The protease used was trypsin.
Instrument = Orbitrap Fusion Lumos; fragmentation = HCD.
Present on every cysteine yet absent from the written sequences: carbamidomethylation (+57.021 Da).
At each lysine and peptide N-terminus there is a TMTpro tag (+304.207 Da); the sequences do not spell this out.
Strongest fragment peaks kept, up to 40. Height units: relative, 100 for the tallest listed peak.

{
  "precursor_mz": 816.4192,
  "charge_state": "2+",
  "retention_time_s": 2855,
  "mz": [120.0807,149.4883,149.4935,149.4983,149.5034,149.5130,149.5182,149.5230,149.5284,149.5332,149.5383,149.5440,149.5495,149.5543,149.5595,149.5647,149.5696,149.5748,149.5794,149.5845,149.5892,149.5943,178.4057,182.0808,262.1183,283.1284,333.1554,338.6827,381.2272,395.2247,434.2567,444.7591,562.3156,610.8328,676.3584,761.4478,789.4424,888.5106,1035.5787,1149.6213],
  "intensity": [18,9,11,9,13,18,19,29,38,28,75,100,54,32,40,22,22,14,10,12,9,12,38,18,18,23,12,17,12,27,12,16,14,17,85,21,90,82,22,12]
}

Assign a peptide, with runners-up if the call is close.
* EQNIVFNAETY [99%]

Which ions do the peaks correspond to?
  789.4424 b4+
  676.3584 b3+
  888.5106 b5+
  283.1284 y2+
  1035.5787 b6+
  761.4478 a4+
  182.0808 y1+
  120.0807 imm(F)
  562.3156 b2+
  434.2567 b1+
  1149.6213 b7+
  333.1554 internal FNA

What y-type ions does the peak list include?
y1 and y2.